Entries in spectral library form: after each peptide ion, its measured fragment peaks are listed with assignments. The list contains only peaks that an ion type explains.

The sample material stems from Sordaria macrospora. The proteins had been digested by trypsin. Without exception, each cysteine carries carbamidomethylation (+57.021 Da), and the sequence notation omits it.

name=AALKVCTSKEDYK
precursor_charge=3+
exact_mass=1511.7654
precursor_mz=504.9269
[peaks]
115.087 [0.246] a2
129.102 [1.000] y1-H2O
130.086 [0.131] y1-NH3
136.076 [0.092] immonium Y
143.082 [0.124] b2
147.113 [0.251] y1
242.187 [0.082] LK internal
256.164 [0.032] b3
292.165 [0.046] y2-H2O
310.175 [0.606] y2
483.328 [0.110] b5
554.253 [0.036] y4
602.308 [0.190] b11++
620.314 [0.038] y10-H2O++
685.853 [0.155] y11++
769.367 [0.034] y6
870.421 [0.097] y7
1030.447 [0.132] y8
1129.508 [0.253] y9
1257.614 [0.171] y10
Conf.: 0.99

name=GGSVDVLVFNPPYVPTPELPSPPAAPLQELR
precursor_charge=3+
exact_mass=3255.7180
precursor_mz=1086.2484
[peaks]
288.202 [0.023] y2
340.187 [0.103] PEL internal
358.176 [0.033] PPY internal
425.204 [0.046] PTPE internal
457.244 [0.132] PPYV internal
497.788 [0.026] y9++
515.243 [0.024] b6
538.287 [0.049] PTPEL internal
610.321 [0.040] b7-H2O
628.328 [0.040] b7
655.345 [0.069] PPYVPT internal
709.389 [0.027] b8-H2O
727.399 [0.044] b8
755.442 [0.126] y6
826.478 [0.053] y7
856.459 [0.024] b9-H2O
874.470 [0.034] b9
897.512 [0.031] y8
971.489 [0.039] b10-NH3
988.509 [0.052] b10
994.553 [0.232] y9
1091.620 [0.941] y10
1135.126 [0.104] y21++
1178.649 [0.136] y11
1257.682 [0.035] y12-H2O
1275.705 [1.000] y12
1388.778 [0.060] y13
1444.740 [0.074] b14
1614.885 [0.170] y15
1794.981 [0.034] y17-H2O
1813.001 [0.151] y17
2251.218 [0.060] y21-H2O
Conf.: 0.99

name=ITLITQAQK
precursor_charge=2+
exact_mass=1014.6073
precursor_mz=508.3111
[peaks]
84.081 [0.013] immonium K-NH3
86.097 [1.000] immonium L/I
129.102 [0.038] y1-H2O
147.113 [0.076] y1
187.144 [0.474] a2
197.128 [0.190] b2-H2O
199.181 [0.099] LI-CO internal
200.104 [0.024] QA internal
215.139 [0.334] b2
227.176 [0.056] LI internal
230.113 [0.053] TQ internal
257.162 [0.030] y2-H2O
258.145 [0.034] y2-NH3
275.171 [0.050] y2
301.150 [0.039] TQA internal
310.213 [0.232] b3-H2O
328.163 [0.013] QAQ internal
328.224 [0.044] b3
343.198 [0.022] ITQ internal
346.208 [0.116] y3
414.237 [0.029] ITQA internal
429.208 [0.032] TQAQ internal
457.237 [0.018] y4-NH3
474.271 [0.050] y4
575.314 [0.470] y5
688.399 [0.353] y6
784.463 [0.013] y7-NH3
801.482 [0.424] y7
902.530 [0.190] y8
Conf.: 0.99

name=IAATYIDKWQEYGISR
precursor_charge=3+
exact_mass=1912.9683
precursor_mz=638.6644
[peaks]
157.134 [0.500] a2
175.119 [0.090] y1
185.129 [0.761] b2
237.124 [0.141] TY-CO internal
244.129 [0.209] DK internal
256.166 [0.130] b3
262.153 [0.096] y2
265.118 [0.122] TY internal
318.144 [0.201] ATY-H2O internal
336.155 [0.077] ATY internal
339.203 [0.049] b4-H2O
357.214 [0.050] b4
392.182 [0.058] YID internal
432.257 [0.280] y4
595.321 [0.365] y5
697.853 [0.067] y11++
724.365 [0.346] y6
779.391 [0.088] y12++
835.393 [0.137] y7-NH3
852.420 [0.568] y7
1038.502 [1.000] y8
1166.597 [0.148] y9
1281.621 [0.671] y10
1394.694 [0.090] y11
1395.685 [0.114] y11 iso1
1711.832 [0.080] y14-H2O
Conf.: 0.99

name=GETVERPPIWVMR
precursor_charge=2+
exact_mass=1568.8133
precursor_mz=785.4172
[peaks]
159.077 [0.047] a2
173.129 [0.081] TV-CO internal
175.119 [0.374] y1
187.072 [0.089] b2
201.123 [0.083] TV internal
270.109 [0.052] b3-H2O
288.119 [0.130] b3
289.133 [0.119] y2-NH3
330.167 [0.047] ETV internal
369.178 [0.051] b4-H2O
449.755 [0.058] y7++
527.804 [0.282] y8++
574.283 [0.038] y4-NH3
644.336 [0.038] a6
672.330 [0.304] b6
692.383 [0.567] y11++
776.411 [0.157] p-H2O++
776.898 [0.077] p-NH3++
801.446 [0.039] y6
898.497 [1.000] y7
979.526 [0.201] b9
1037.571 [0.141] y8-NH3
1236.671 [0.093] a11
1264.671 [0.218] b11
1395.710 [0.312] b12
Conf.: 0.99